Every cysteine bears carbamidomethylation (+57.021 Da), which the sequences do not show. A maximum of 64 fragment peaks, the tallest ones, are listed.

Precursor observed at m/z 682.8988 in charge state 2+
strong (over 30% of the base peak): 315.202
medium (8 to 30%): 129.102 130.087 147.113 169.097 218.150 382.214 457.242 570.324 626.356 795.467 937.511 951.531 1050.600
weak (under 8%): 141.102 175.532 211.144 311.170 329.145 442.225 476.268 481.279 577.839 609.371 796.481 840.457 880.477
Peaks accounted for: 147.113: y1 +K, 218.150: y2 +A, 315.202: y3 +P, 795.467: y9, 577.839: y13^2, 626.356: y14^2 +P, 211.144: b2 +LP, 442.225: b5 +SGS, 570.324: b6 +K, 880.477: b10, 951.531: b11 +A, 476.268: b11^2, 1050.600: b12 +V, 129.102: y1-H2O, 130.087: y1-NH3, 141.102: int. PA-CO, 169.097: int. PA, 311.170: int. PAAA, 329.145: int. PSGS, 457.242: int. PSGSK, 481.279: int. PAAAAV
Candidate sequences: {"LPSGSKPAAAAVPAK": "almost certain, 99%"}
Modifications: none
Formula: C61H105N17O18
Precursor mass error: +0.5 ppm
Protein match: Histone H1 (P37218)
Position in protein: 122-136

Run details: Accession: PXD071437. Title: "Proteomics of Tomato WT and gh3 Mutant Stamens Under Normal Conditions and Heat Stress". Sample origin: Solanum lycopersicum. Sample details: strain: Micro-Tom; material: stamens from 10 mm floral buds. The protease used was trypsin. Instrument of acquisition: Q Exactive.